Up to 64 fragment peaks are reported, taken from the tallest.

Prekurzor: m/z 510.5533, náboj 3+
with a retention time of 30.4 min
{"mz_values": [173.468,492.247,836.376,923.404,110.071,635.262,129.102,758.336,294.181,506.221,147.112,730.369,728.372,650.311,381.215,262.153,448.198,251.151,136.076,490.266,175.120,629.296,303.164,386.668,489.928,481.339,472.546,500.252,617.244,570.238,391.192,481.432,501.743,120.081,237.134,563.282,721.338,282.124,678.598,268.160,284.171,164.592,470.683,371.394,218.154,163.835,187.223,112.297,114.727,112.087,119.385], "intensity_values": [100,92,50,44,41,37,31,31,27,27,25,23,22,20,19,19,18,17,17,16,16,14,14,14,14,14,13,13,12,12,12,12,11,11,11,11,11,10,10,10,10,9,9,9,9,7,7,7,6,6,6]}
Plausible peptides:
#1 DRVEEEHEDESR, near certain, 99%
PTMs: none; Calculated monoisotopic mass: 1528.6390 Da; Precursor error: -0.6 ppm; Share of listed intensity explained: 27%; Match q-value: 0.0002; From protein: Vasculin (GPBP1, Q86WP2); Location: 308-319; Organism: Homo sapiens; Stretches of unproven order: D1-E4
Peak labels: 110.071 is imm. H; 635.262 is y5; 758.336 is b6; 506.221 is y4; 262.153 is y2; 448.198 is b7^2+; 175.120 is y1; 629.296 is b5; 386.668 is y6^2+; 500.252 is b4; 617.244 is y5-18; 570.238 is b9^2+; 391.192 is y3; 112.087 is imm. R-17

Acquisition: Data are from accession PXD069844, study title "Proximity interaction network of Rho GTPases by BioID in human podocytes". Sample from Homo sapiens. Experimental condition: material: immortalized podocytes, streptavidin pulldown; treatment: BioID bait Rac1; genotype: wild type. Protease used: trypsin. Acquisition was done on Orbitrap Fusion.